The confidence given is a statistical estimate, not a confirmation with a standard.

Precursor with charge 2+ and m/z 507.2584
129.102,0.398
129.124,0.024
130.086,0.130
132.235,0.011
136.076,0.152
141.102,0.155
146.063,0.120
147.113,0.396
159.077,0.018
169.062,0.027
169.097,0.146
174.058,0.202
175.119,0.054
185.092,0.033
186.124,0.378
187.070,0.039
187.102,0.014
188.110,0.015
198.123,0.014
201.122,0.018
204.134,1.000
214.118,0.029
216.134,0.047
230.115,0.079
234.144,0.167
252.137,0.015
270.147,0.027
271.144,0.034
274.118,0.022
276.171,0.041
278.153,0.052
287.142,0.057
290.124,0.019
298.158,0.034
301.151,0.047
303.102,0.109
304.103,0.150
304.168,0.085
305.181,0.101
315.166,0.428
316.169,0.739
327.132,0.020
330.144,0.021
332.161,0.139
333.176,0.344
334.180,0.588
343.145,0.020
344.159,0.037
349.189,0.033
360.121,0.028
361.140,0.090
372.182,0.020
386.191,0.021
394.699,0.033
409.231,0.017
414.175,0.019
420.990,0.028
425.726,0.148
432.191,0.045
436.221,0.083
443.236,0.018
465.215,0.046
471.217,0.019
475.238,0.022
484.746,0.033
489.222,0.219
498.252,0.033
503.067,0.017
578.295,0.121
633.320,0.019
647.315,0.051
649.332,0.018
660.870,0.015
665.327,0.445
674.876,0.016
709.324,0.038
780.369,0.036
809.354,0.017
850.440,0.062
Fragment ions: 147.11 y1+ +K, 234.14 y2+ +S, 305.18 y3+ +A, 665.33 y7+, 850.44 y8+ +K[Carbamidomethyl], 425.73 y8++, 349.19 b2+ +YK[Carbamidomethyl], 436.22 b3+ +S, 578.30 b5+ +AA, 709.32 b6+ +M, 780.37 b7+ +A, 129.10 y1-H2O+, 130.09 y1-NH3+, 216.13 y2-H2O+, 647.32 y7-H2O+, 332.16 b2-NH3+, 498.25 parent-H2O++, 230.12 internal SAA, 136.08 imm(Y)
Peptide call: YK[Carbamidomethyl]SAAMASK - 0.90
Modifications: carbamidomethylation on K2; Precursor mass error: +1.1 ppm; Share of listed intensity explained: 31%; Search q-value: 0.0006; Protein: UDP-glucuronosyltransferase 3A2 (Ugt3a2, Q8JZZ0); Position in protein: 433-441; Species: Mus musculus

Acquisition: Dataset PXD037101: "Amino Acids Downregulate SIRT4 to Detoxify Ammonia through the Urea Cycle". The sample was sourced from Mus musculus. Digestion enzyme: trypsin. Instrument: Orbitrap Fusion Lumos (fragmentation by HCD).